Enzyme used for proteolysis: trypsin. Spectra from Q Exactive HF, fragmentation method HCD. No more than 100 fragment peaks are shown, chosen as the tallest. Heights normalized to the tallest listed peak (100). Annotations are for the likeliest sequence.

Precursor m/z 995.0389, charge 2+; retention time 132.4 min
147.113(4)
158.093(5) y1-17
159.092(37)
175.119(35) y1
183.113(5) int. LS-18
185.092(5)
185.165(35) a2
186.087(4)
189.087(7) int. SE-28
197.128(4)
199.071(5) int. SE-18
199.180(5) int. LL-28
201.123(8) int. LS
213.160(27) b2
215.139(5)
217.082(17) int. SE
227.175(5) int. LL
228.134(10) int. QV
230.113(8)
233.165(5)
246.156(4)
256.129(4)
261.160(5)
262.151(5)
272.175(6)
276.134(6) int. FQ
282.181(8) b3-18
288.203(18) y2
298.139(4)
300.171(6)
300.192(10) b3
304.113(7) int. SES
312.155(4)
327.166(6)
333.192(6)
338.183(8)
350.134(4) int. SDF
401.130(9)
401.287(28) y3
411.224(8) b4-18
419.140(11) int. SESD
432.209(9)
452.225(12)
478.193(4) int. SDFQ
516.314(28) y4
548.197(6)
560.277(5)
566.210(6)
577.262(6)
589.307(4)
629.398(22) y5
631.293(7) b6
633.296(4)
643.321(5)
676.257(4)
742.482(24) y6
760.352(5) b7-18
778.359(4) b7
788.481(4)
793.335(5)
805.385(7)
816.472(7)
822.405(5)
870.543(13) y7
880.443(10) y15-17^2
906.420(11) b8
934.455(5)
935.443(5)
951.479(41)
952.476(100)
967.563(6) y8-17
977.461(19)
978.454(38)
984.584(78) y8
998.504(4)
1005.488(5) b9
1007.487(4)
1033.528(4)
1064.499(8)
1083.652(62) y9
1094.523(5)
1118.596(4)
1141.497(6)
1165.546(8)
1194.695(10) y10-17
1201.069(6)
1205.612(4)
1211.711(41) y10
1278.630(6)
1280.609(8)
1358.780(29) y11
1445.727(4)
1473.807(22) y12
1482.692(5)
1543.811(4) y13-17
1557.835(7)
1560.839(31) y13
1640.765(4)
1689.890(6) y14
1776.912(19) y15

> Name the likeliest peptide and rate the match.
VLSESDFQVNQLLDILR
Match probability: 99%

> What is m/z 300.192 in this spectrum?
The ion b3 gives the peak at m/z 300.192; it corresponds to the first 3 residues (VLS), charge 1+.

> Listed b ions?
b2, b3, b6, b7, b8 and b9.

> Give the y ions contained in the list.
y1, y2, y3, y4, y5, y6, y7, y8, y9, y10, y11, y12, y13, y14 and y15.

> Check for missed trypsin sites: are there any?
No.